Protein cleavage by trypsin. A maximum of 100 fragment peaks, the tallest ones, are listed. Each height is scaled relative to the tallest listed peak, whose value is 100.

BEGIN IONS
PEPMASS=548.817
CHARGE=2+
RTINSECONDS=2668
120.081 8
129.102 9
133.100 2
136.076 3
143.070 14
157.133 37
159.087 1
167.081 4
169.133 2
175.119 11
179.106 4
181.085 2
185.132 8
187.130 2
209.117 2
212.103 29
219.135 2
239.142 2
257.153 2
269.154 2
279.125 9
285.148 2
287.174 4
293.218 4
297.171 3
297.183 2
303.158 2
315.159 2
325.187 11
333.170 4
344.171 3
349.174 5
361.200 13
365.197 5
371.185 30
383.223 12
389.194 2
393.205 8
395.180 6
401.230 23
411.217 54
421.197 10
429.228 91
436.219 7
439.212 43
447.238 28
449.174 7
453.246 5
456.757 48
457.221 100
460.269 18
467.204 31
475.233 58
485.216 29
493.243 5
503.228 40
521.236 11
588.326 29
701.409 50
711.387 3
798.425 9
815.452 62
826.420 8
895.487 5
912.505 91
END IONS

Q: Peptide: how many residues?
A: Its length is 9 residues.

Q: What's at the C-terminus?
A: Arginine (R).

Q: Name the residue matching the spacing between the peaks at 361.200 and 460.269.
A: The peaks are 99.069 apart, matching valine (V) with residue mass 99.068.

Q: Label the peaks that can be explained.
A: a2 (157.133) | y1 (175.119) | b2 (185.132) | internal LPN (325.187) | y2-NH3 (344.171) | y2 (361.200) | internal PNLQ (453.246) | y7^2+ (456.757) | y3 (460.269) | y4 (588.326) | y5 (701.409) | y6-NH3 (798.425) | y6 (815.452) | y7-NH3 (895.487) | y7 (912.505)

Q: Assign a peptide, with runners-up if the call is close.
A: ALPNLQVWR
Est. probability: 0.95
Competing matches: AIPNLQVWR [0.05]